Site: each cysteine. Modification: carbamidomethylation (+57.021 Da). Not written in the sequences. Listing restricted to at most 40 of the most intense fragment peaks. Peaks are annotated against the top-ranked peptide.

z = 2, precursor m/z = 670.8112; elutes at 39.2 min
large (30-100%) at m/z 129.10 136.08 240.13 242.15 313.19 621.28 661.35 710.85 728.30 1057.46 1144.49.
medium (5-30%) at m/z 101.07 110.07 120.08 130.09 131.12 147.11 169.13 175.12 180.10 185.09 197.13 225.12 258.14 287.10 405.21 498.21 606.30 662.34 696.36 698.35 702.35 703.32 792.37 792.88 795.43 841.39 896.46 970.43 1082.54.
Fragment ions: 175.12 (y(1)), 498.21 (y(3)), 728.30 (y(5)), 841.39 (y(6)), 970.43 (y(7)), 1057.46 (y(8)), 1144.49 (y(9)), 621.28 (y(10)²⁺), 197.13 (b(2)), 696.36 (b(7)-H2O), 169.13 (a(2)), 136.08 (Y immonium)
First choice: VPSSELTEYCR [99%]
Modifications: only the fixed ones
Monoisotopic mass: 1339.6078 Da
Explained intensity: 36%
Backbone bonds with an ion: 8 of 10
Neutral mass: 1339.608 Da
Order taken from the database: T7-E8, Y9-C10

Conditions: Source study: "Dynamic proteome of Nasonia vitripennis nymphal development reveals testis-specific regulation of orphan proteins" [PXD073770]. Organism(s): Nasonia vitripennis. The protease used was trypsin. Recorded on Q Exactive HF.